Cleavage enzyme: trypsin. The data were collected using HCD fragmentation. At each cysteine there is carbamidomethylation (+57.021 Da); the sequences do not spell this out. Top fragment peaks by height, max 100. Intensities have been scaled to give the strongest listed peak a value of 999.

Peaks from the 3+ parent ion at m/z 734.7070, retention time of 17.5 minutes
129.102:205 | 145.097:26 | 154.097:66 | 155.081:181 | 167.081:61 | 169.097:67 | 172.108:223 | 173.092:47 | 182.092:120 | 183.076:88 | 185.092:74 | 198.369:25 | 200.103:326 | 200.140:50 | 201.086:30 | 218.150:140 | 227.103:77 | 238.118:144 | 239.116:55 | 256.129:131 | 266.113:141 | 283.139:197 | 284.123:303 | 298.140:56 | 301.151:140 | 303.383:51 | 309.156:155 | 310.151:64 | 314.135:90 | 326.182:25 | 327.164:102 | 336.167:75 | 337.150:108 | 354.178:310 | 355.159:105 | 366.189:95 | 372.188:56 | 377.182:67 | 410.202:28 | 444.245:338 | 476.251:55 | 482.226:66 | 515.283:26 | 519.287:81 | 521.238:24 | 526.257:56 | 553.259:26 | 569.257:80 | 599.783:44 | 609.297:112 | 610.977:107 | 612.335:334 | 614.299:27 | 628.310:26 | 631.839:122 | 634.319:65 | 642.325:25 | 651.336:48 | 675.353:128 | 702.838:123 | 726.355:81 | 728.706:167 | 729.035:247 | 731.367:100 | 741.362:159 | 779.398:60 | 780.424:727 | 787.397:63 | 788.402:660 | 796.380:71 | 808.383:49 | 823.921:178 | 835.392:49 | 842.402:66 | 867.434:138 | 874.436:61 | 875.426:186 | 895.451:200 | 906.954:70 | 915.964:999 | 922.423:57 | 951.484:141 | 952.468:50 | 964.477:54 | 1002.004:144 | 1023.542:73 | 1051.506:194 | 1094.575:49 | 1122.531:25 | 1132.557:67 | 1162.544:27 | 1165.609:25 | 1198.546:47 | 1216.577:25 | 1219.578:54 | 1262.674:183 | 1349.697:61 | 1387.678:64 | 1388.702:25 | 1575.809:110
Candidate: QATAPSAPESPAAKDPAPAPEAK
Posterior probability: 99%
Elemental formula: C95H152N26O34; Calculated monoisotopic mass: 2201.0964 Da; Error: +1.2 ppm; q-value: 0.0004; Termini: one end was not made by the enzyme; Order not fixed by the main ion series: Q1-A2, P8-E9, P16-A17, P20-E21, A22-K23
Annotation:
y1-H2O	129.102
internal AT-CO	145.097
internal AT-H2O	155.081
internal PS-H2O	167.081
internal AP	169.097
a2	172.108
internal AT	173.092
b2-H2O	182.092
b2-NH3	183.076
internal PS	185.092
b2	200.103
y2-H2O	200.140
internal EA	201.086
y2	218.150
internal PE	227.103
internal APS-H2O	238.118
internal APS	256.129
b3-H2O	283.139
b3-NH3	284.123
internal APE	298.140
b3	301.151
internal PES	314.135
internal APSA	327.164
b4-H2O	354.178
b4-NH3	355.159
b4	372.188
y4	444.245
internal PSAPE	482.226
y5	515.283
internal PESPAA	553.259
internal PSAPES	569.257
b7-H2O	609.297
y6	612.335
y13++	631.839
y14++	675.353
b15-H2O++	702.838
precursor-H2O+++	728.706
precursor-NH3+++	729.035
y15-NH3++	731.367
y16-H2O++	779.398
y8	780.424
y16++	788.402
y17++	823.921
b9-H2O	835.392
y18++	867.434
y9	895.451
y19-H2O++	906.954
y19++	915.964
b10-H2O	922.423
y20++	951.484
y21++	1002.004
y10	1023.542
y11	1094.575
b13-NH3	1162.544
y12	1165.609
y13	1262.674
y14	1349.697
y16	1575.809